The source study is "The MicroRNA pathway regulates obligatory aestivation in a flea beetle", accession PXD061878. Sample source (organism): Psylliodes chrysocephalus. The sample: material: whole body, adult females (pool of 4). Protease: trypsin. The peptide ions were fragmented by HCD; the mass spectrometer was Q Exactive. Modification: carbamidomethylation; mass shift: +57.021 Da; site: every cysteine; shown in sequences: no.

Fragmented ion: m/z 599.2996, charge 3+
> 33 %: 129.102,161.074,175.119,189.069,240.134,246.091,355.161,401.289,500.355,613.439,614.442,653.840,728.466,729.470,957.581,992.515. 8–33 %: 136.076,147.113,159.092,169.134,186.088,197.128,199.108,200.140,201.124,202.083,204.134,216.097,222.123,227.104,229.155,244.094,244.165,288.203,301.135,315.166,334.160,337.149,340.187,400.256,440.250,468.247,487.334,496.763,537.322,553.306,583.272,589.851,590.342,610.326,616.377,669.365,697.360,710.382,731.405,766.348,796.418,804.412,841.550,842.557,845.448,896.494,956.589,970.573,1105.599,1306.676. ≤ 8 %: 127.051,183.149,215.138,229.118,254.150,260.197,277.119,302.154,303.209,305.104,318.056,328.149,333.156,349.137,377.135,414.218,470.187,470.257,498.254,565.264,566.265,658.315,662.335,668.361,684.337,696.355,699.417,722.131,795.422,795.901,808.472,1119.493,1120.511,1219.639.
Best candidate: GMGMISNIFNDEAIKR
Probability correct: 99%
Lower-ranked matches: none
Modified residues: none | Backbone bonds with an ion: 13 of 15 | Observed mass: 1794.877 Da | Stretches of unproven order: G1-M2, A13-I14
Ions assigned:
y8	992.515
y11++	653.840
y1	175.119
a2	161.074
b3	246.091
b2	189.069
y7	845.448
y12++	710.382
y14++	804.412
int(ISN)	315.166
y8++	496.763
y11	1306.676
y10++	610.326
y9	1105.599
y5	616.377
y4	487.334
y6	731.405
y9++	553.306
y3-NH3++	200.140
y10	1219.639
a4	349.137
y7-H2O++	414.218
y2	303.209
b4	377.135
int(GMI)	302.154
y14-NH3++	795.901